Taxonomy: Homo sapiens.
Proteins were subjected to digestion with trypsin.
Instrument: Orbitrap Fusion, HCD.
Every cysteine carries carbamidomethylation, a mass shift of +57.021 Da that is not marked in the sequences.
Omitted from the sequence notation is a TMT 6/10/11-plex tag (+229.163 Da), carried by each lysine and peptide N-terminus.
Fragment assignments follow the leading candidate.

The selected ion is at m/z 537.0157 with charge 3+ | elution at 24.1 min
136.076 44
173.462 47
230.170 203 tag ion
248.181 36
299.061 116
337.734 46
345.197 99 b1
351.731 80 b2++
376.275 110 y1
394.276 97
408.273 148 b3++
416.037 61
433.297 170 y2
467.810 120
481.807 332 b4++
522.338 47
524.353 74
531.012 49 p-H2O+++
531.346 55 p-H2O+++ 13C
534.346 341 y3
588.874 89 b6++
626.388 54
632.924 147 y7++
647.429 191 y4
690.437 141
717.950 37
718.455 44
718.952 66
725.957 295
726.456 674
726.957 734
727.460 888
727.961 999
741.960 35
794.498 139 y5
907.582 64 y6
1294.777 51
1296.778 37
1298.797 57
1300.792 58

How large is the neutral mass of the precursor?
With 1.00728 as the proton mass, (m/z − 1.00728) × 3 = 1608.025 Da.

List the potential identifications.
- DKLFLTGK (confident)

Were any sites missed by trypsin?
1, C-terminal to K2.

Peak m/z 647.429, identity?
m/z 647.429 represents y4, namely the last 4 residues (LTGK), charge 1+.

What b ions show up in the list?
b1, b2, b3, b4 and b6.

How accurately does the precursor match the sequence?
Calculation gives m/z 537.0146, hence an error of +2.1 ppm.